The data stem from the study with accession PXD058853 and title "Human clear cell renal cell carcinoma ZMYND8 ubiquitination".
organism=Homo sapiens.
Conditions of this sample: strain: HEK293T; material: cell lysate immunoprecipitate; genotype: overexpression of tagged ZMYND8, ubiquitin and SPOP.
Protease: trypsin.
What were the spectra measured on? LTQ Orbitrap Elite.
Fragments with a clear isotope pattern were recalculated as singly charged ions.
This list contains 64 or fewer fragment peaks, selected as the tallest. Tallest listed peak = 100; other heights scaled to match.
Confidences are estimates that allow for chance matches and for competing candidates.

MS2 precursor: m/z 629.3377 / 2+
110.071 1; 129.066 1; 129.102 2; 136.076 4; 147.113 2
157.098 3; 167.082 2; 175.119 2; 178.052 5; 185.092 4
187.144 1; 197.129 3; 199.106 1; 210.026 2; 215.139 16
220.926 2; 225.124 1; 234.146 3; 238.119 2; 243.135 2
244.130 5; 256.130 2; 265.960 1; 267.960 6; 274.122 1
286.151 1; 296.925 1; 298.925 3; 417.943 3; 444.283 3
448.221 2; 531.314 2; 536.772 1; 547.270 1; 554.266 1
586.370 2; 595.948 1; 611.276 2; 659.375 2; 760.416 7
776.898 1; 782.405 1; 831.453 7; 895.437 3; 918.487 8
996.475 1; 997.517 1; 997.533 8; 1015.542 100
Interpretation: EIPSATQSPISK [99%]
Mods: none
Molecular formula: C54H92N14O20
Calculated monoisotopic mass: 1256.6612 Da
Explained intensity: 73%
Bonds covered: 9 of 11
Neutral mass: 1256.661 Da
Residues the ladder does not order: E1-I2, P9-I10
Explained peaks: 129.102 [y1-H2O]; 147.113 [y1]; 157.098 [internal-PS-CO]; 167.082 [internal-PS-H2O]; 185.092 [internal-PS]; 215.139 [a2]; 225.124 [b2-H2O]; 234.146 [y2]; 238.119 [internal-PSA-H2O]; 243.135 [b2]; 256.130 [internal-PSA]; 444.283 [y4]; 531.314 [y5]; 659.375 [y6]; 760.416 [y7]; 831.453 [y8]; 918.487 [y9]; 997.533 [y10-H2O]; 1015.542 [y10]